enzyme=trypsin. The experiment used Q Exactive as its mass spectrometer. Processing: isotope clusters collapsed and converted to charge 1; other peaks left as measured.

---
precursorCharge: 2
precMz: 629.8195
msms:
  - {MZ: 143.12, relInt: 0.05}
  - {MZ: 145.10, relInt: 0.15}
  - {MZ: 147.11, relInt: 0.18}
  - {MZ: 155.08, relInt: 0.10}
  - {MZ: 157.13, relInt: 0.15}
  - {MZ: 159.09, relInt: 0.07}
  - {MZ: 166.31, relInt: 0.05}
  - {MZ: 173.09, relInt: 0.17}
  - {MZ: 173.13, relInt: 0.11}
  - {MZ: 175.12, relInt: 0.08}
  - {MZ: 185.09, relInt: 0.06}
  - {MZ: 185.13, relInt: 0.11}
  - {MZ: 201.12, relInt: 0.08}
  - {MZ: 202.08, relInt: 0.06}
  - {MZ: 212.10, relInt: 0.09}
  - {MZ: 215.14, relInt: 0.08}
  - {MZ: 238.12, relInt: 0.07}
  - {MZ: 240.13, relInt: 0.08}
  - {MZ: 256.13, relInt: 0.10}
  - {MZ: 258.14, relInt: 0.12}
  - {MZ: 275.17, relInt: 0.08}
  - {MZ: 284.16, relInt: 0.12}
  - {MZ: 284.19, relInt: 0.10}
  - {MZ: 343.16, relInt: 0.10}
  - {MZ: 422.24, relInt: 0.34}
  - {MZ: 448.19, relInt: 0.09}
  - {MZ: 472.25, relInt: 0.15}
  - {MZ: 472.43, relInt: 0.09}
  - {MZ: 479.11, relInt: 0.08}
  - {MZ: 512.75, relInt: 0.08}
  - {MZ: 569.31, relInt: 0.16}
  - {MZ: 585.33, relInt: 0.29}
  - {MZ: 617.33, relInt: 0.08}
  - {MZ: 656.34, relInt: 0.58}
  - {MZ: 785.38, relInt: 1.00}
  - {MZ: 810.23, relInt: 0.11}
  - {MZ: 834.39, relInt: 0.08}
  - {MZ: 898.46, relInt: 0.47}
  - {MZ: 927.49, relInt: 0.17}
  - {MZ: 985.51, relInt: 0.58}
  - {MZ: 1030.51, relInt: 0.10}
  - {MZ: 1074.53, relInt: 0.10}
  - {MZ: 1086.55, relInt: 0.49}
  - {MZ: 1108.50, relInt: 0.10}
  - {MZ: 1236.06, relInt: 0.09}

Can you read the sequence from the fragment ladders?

Since the precursor at m/z 629.8195 has charge 2+, its neutral mass is 1257.624 Da.

The y-ion series, read from the C-terminus, with a start of 19.018 (water plus a proton):
y1 147.11: +128.09 = K
y2 275.17: +128.06 = Q
y3 422.24: +147.07 = F
y4 569.31: +147.07 = F
y5 656.34: +87.03 = S
y6 785.38: +129.04 = E
y7 898.46: +113.08 = L/I
y8 985.51: +87.05 = S
y9 1086.55: +101.04 = T
MH+ exceeds the last y ion by 172.08, corresponding to a gap, perhaps A + T

What the steps support is <172.08>TSLESFFQK; they leave the rest open. I and L are not distinguished.

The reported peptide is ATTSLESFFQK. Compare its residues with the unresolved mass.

172.08 = AT (calculated 172.085)
Whole peptide: calculated 1257.624 Da, measured 1257.624.

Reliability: firm, 99%
Ions assigned: 147.11 [y(1)], 275.17 [y(2)], 422.24 [y(3)], 569.31 [y(4)], 656.34 [y(5)], 785.38 [y(6)], 898.46 [y(7)], 985.51 [y(8)], 1086.55 [y(9)], 173.09 [b(2)], 258.14 [y(2)-NH3], 155.08 [b(2)-H2O], 256.13 [b(3)-H2O], 343.16 [b(4)-H2O], 145.10 [a(2)], 173.13 [SL-CO internal], 201.12 [SL internal]